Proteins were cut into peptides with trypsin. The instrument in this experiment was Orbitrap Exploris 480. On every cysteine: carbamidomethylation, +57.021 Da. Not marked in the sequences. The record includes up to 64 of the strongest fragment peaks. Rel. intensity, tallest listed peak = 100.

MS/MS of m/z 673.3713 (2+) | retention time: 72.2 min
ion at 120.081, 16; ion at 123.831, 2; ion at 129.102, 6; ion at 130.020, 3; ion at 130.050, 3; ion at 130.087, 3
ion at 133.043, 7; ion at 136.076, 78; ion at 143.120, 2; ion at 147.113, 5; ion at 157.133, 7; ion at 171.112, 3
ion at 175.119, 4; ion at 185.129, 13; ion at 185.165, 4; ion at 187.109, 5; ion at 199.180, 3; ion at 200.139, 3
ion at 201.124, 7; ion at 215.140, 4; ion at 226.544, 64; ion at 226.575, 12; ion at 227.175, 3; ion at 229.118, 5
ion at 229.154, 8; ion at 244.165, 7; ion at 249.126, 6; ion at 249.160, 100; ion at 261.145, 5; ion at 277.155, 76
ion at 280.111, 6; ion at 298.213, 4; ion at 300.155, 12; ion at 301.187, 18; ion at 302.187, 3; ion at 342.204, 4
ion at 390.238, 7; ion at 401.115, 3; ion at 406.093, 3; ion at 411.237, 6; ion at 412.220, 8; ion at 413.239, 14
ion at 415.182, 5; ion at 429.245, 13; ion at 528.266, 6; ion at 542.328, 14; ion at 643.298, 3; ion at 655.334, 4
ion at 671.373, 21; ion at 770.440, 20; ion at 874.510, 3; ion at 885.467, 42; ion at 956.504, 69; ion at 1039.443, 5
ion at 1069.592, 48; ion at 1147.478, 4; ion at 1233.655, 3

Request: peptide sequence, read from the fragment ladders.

With m/z 673.3713 and charge 2+, the precursor has a neutral mass of 1344.728 Da.

y ladder, starting at 19.018 for water plus a proton, read from the C-terminus:
y1 147.113: +128.095 = K
y2 244.165: +97.052 = P
y3 301.187: +57.022 = G
y4 429.245: +128.058 = Q
y5 542.328: +113.083 = L/I
y6 671.373: +129.045 = E
y7 770.440: +99.067 = V
y8 885.467: +115.027 = D
y9 956.504: +71.037 = A
y10 1069.592: +113.088 = L/I
From the last y ion to the intact peptide (MH+): 276.14 = possibly L/I + Y

b ladder, read from the N-terminal end, beginning with a proton (1.007):
b2 277.155: +276.148 = possibly L/I + Y
b3 390.238: +113.083 = L/I

Putting the steps together: <276.148>LADVELQGPK. This is not a full sequence. Read L as L or I.

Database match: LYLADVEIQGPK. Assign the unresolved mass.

The gap of 276.148 is LY, calculated 276.147.
Peptide mass: 1344.729 Da (calculated).

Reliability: 0.99
Marked peaks:
129.102: y1-H2O
130.087: y1-NH3
136.076: imm(Y)
147.113: y1
157.133: int. LA-CO
185.129: int. LA
201.124: int. VE-CO
229.118: int. VE
244.165: y2
249.160: a2
277.155: b2
300.155: int. LAD
301.187: y3
342.204: int. VEI
390.238: b3
411.237: y4-H2O
412.220: y4-NH3
415.182: int. ADVE
429.245: y4
542.328: y5
671.373: y6
770.440: y7
885.467: y8
956.504: y9
1069.592: y10